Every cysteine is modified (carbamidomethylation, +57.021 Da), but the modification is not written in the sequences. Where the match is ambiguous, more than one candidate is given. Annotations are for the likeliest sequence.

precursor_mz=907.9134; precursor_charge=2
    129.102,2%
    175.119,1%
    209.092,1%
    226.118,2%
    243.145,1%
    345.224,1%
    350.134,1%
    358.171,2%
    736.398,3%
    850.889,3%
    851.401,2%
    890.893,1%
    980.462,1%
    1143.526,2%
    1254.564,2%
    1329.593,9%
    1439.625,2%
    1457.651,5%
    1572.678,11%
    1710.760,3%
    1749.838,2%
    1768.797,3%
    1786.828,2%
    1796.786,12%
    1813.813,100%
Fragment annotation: 175.119 [y1], 226.118 [b2-NH3], 243.145 [b2], 345.224 [y3], 350.134 [int(GT[Formyl]Y)], 358.171 [b3], 736.398 [y6], 850.889 [y14 2+], 980.462 [y8], 1143.526 [y9], 1254.564 [y10-H2O], 1329.593 [y11], 1457.651 [y12], 1572.678 [y13]
Sequence: NKDQGT[Formyl]YEDYVEGLR
How sure: 0.90
Next best: -
Mods: formylation on T6
Share of listed intensity explained: 26%
Backbone bonds with an ion: 9 of 14
Species: Mus musculus
Measured neutral mass: 1813.812 Da
Residues whose order the peaks leave open: G5-T6, E8-D9, Y10-E12, G13-L14

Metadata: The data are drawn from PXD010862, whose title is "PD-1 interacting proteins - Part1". Species: Mus musculus. Recorded for this sample: material: CD4+ effector T cells; extract: Strep-Tactin affinity purification of PD-1 complexes. The peptides result from digestion with trypsin. Tandem mass spectra were obtained on Orbitrap Fusion Lumos. Processing: isotope clusters collapsed and converted to charge 1; other peaks left as measured.